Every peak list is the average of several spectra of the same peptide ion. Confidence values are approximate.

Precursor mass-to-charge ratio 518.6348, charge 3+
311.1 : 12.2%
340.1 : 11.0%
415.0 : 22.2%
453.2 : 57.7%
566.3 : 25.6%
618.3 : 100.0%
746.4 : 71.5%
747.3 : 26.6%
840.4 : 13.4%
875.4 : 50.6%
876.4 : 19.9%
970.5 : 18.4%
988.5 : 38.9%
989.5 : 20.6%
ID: EIIPLLEQTTQLR
Assignment confidence: 90%
Alternative assignments: none
Chemical formula: C69H120N18O22
Calculated monoisotopic mass: 1552.8825 Da
Cleavages seen: 5 of 12
Peak assignments: 340.1 (b6^2), 453.2 (b4), 566.3 (b5), 618.3 (y5), 746.4 (y6), 747.3 (y6 iso1), 875.4 (y7), 876.4 (y7 iso1), 970.5 (y8-18), 988.5 (y8), 989.5 (y8 iso1)

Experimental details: Origin (species): Zea mays. The fragments were produced by HCD. Fragments were measured at unit resolution, so match them within 0.5 m/z.